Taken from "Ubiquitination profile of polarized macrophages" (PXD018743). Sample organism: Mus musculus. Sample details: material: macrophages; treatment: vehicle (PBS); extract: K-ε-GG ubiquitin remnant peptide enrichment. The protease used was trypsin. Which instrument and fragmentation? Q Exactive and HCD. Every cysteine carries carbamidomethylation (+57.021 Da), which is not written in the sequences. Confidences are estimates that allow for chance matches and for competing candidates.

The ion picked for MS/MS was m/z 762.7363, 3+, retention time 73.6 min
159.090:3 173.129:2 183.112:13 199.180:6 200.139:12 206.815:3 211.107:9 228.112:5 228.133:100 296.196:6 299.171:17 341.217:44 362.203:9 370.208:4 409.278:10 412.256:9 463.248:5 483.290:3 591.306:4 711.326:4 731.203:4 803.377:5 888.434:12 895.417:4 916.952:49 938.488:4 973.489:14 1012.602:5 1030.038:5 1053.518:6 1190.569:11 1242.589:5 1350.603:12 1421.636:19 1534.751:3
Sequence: LNLIGGLAIACHDSFIQTSQK
Conf.: 0.99
Mods: only the fixed ones | Elemental formula: C100H164N28O31S | Monoisotopic mass: 2285.1838 Da | Mass error: +1.4 ppm | Bond coverage: 14 of 20 | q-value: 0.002 | Protein: Protein S100-A11 (S100a11, P50543) | Protein positions: 76-96
What each peak is:
228.133 b_2
916.952 y_17(2+)
341.217 b_3
1421.636 y_12
299.171 internal GGLA
973.489 y_18(2+)
200.139 a_2
888.434 y_16(2+)
1350.603 y_11
1190.569 y_10
362.203 y_3
211.107 b_2-17
1053.518 y_9
1030.038 y_19(2+)
803.377 y_14(2+)
463.248 y_4
938.488 y_8
711.326 y_12(2+)
591.306 y_5
1534.751 y_13